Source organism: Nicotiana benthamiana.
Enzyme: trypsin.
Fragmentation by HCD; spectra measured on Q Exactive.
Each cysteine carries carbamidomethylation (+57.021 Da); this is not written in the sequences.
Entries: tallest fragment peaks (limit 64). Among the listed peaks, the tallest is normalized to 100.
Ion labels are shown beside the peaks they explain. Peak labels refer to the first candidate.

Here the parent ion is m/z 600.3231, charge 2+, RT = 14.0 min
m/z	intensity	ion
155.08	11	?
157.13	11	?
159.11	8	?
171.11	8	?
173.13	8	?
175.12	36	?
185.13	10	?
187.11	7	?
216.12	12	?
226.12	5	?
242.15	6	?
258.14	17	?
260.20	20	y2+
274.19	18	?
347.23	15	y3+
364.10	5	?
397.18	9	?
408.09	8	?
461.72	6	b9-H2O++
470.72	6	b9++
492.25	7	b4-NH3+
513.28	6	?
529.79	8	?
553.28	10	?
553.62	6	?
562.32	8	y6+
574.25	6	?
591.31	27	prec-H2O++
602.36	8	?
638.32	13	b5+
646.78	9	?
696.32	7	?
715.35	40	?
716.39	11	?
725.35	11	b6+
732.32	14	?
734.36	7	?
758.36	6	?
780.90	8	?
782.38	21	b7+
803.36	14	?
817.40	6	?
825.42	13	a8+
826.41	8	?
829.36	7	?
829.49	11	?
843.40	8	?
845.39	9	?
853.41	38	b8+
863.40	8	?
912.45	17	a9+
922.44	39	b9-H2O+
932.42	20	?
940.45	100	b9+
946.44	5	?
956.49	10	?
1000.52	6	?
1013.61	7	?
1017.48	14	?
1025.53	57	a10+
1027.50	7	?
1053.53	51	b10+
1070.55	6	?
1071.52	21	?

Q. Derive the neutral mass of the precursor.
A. Subtract 1.00728 from the m/z and multiply the result by 2: 1198.632 Da.

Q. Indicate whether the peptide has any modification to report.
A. Yes, the peptide carries cyclisation to pyroglutamate on the N-terminus.

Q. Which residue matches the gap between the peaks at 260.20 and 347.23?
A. The gap amounts to 87.03; the matching residue is serine (S) at residue mass 87.03.

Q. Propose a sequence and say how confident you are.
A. (-17.03)-QLRQESGASIK (very high)

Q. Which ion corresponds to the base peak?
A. The identity of the m/z 940.45 peak is b9+: the first 9 residues (QLRQESGAS), charge 1+.

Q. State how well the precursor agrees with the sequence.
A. The mass error is +0.9 ppm, as the calculated m/z is 600.3226.